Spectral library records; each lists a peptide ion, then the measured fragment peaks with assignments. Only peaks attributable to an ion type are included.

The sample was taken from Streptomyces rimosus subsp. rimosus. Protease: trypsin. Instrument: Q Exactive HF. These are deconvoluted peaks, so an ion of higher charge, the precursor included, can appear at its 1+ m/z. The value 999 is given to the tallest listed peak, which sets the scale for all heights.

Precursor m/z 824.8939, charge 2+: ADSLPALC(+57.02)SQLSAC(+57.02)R
[
1262.6027=999 "y11"
272.1610=487 "int. LSA"
981.4272=279 "y8"
274.1039=199 "b3"
1094.5135=174 "y9"
256.0936=162 "b3-H2O"
821.3966=137 "y7"
1165.5535=127 "y10"
187.0719=79 "b2"
282.1823=77 "int. LPA"
175.1198=72 "y1"
493.2203=71 "y4"
254.1504=49 "int. LSA-H2O"
369.1762=46 "b4-H2O"
606.3033=43 "y5"
]
P(correct): 99%

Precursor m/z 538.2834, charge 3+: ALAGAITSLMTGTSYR
[
157.1341=999 "a2"
684.3323=903 "y6"
136.0762=717 "imm(Y)"
815.3754=642 "y7"
583.2866=631 "y5"
185.1291=615 "b2"
175.1196=458 "y1"
797.3636=259 "y7-H2O"
1116.5483=236 "y10"
1098.5303=235 "y10-H2O"
200.1035=200 "int. AGA"
997.4781=180 "y9-H2O"
666.3204=163 "y6-H2O"
526.2657=144 "y4"
285.1923=142 "a4"
338.1831=134 "y2"
313.1881=121 "b4"
]
P(correct): 99%

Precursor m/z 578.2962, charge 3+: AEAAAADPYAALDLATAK
[
136.0762=999 "imm(Y)"
201.0879=461 "b2"
873.5060=457 "y9"
173.0925=373 "a2"
802.4716=368 "y8"
618.3485=348 "y6"
731.4405=309 "y7"
129.1029=290 "y1-H2O"
233.1287=238 "int. PY-CO"
272.1255=223 "b3"
147.1135=193 "y1"
600.2646=193 "b7"
1133.6267=189 "y11"
143.0822=179 "int. AA"
503.3190=169 "y5"
319.1983=165 "y3"
567.3193=158 "y11^2"
201.1236=152 "y2-NH3"
300.1555=143 "int. ALD"
332.1618=142 "int. PYA"
343.1628=136 "b4"
213.0870=111 "int. DP"
261.1251=107 "int. PY"
229.1184=107 "int. LD"
214.1188=104 "int. AAA"
130.0859=100 "y1-NH3"
258.1085=98 "int. AAD"
218.1501=92 "y2"
187.1078=91 "y4-NH3^2"
390.2361=90 "y4"
329.1474=81 "int. AAAD"
582.2502=80 "b7-H2O"
]
P(correct): 99%

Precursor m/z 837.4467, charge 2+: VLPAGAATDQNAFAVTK
[
1461.7378=999 "y15"
1293.6475=458 "y13"
1094.5502=420 "y10"
1165.5880=384 "y11"
297.1565=359 "int. PAGA"
248.1610=298 "y2"
169.0975=295 "int. PA"
226.1191=291 "int. PAG"
185.1653=249 "a2"
141.1025=247 "int. PA-CO"
368.1937=222 "int. PAGAA"
993.5024=219 "y9"
1364.6830=181 "y14"
418.2674=168 "y4"
1443.7220=162 "y15-H2O"
213.1602=135 "b2"
347.2302=131 "y3"
565.3369=128 "y5"
878.4735=125 "y8"
129.1026=115 "y1-H2O"
147.1132=107 "y1"
750.4158=101 "y7"
120.0813=84 "imm(F)"
636.3743=78 "y6"
1236.6283=76 "y12"
861.4514=59 "y8-NH3"
1275.6473=56 "y13-H2O"
469.2455=52 "int. PAGAAT"
200.1034=48 "int. AGA"
130.0865=44 "y1-NH3"
310.2135=44 "b3"
1147.5774=41 "y11-H2O"
230.1505=41 "y2-H2O"
1574.8193=41 "y16"
1346.6793=30 "y14-H2O"
271.1398=27 "int. AGAA"
]
P(correct): 99%